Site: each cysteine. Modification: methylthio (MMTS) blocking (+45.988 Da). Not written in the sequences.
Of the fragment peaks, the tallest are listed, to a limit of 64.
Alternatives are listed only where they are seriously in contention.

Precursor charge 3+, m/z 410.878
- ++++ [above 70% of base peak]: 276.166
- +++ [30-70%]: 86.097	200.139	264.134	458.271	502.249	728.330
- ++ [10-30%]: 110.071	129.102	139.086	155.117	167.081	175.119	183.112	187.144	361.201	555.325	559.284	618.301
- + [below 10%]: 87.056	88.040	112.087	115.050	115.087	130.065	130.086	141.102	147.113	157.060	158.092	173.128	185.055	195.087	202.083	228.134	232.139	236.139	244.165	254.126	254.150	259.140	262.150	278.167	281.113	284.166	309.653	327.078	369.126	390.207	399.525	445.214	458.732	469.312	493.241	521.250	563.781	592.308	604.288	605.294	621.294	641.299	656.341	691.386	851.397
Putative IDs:
1. NISSNRPADTR (confidence 0.99)
Modifications: none
Elemental formula: C48H83N19O19
Calculated mass: 1229.6113 Da
Bonds covered: 5 of 10
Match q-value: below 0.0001
Source protein: Cap-associated protein CAF20 (CAF20, P12962)
Organism: Saccharomyces cerevisiae
Order not shown by the fragments: N1-I2, S4-R6, P7-D9
Peak assignments: y2 = 276.166 | a2 = 200.139 | imm L/I = 86.097 | y9^2+ = 502.249 | y1 = 175.119 | y5 = 559.284 | imm D = 88.040 | y8^2+ = 458.732 | b2 = 228.134 | a1 = 87.056 | internal SSNR = 445.214 | y1-NH3 = 158.092 | imm R-NH3 = 112.087 | y2-NH3 = 259.140 | y9-H2O^2+ = 493.241

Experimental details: Species of origin: Saccharomyces cerevisiae. Conditions of this sample: material: whole cell lysate, affinity pulldown eluate; medium: YPD; time: mid-exponential phase. Digestion was done with trypsin. For these measurements the instrument was Q Exactive.